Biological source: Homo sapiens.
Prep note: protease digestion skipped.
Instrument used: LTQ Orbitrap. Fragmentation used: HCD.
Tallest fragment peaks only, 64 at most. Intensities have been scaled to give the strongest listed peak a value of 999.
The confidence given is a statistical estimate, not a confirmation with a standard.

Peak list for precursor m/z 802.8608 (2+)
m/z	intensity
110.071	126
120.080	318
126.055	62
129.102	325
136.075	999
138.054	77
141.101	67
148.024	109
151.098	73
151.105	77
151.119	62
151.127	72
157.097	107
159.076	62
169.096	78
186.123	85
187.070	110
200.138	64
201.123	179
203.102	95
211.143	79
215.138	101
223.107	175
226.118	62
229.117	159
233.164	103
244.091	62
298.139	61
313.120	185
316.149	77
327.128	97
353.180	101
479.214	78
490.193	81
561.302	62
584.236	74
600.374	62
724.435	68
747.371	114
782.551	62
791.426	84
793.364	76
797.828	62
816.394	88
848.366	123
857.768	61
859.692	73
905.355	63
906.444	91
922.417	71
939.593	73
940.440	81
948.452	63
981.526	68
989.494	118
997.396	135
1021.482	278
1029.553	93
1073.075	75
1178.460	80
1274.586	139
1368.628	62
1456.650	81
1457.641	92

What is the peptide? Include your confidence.
IDSYIKADDPSSYM (prob. 99%)

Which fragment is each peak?
313.120 (y2); 584.236 (y5); 229.117 (b2); 316.149 (b3); 479.214 (b4); 791.426 (b7); 906.444 (b8); 1021.482 (b9); 298.139 (b3-H2O); 1274.586 (b12-H2O); 201.123 (a2); 136.075 (Imm-Y)

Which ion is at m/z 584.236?
That peak, m/z 584.236, is y5: the last 5 residues (PSSYM), charge 1+.